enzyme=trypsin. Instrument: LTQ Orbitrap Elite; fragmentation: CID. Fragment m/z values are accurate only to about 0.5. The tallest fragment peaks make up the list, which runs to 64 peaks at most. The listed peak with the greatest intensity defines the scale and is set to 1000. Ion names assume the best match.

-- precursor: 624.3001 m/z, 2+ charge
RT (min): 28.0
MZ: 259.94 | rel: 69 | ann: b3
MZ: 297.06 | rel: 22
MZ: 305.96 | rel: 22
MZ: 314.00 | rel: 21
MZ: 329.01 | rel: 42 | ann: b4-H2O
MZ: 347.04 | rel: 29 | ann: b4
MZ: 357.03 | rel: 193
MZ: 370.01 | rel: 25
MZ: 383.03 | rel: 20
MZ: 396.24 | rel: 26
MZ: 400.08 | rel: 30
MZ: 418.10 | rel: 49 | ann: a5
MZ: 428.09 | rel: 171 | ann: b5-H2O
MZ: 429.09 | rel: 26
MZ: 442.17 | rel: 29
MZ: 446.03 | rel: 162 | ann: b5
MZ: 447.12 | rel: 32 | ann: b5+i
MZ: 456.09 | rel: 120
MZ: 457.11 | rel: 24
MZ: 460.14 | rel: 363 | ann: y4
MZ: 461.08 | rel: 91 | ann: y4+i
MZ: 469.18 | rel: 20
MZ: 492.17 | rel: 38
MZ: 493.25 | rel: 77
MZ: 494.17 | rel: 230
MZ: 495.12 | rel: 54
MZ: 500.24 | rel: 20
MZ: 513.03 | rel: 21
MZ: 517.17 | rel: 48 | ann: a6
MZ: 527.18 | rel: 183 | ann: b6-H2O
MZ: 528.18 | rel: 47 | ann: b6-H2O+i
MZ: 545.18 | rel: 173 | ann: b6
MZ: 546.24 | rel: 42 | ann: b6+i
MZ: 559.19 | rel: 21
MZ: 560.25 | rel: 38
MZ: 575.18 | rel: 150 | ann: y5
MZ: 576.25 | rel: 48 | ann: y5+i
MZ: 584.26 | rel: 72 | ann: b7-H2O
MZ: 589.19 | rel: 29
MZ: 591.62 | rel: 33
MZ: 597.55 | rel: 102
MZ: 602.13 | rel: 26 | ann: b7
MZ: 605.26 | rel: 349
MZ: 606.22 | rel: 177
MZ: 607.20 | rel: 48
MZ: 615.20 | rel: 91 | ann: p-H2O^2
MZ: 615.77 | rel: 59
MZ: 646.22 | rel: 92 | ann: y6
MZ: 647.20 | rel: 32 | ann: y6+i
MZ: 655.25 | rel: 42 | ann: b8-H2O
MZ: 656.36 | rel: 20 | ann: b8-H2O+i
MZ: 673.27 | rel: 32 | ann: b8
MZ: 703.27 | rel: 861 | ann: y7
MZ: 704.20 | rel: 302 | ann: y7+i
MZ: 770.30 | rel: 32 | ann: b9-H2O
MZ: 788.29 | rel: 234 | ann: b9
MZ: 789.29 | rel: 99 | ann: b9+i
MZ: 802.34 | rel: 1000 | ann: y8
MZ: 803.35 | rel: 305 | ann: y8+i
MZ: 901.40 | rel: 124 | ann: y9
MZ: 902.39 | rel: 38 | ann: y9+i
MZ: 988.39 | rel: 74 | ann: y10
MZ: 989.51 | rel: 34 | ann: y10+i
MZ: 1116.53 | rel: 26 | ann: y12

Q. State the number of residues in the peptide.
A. 13 residues.

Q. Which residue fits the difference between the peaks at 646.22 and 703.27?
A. The two peaks differ by 57.05; this matches glycine (G), residue mass 57.02.

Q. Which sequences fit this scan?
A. MGASVVGADPSEK
Reliability: 99%

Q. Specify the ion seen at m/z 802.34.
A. m/z 802.34: y8, the last 8 residues (VGADPSEK), charge 1+.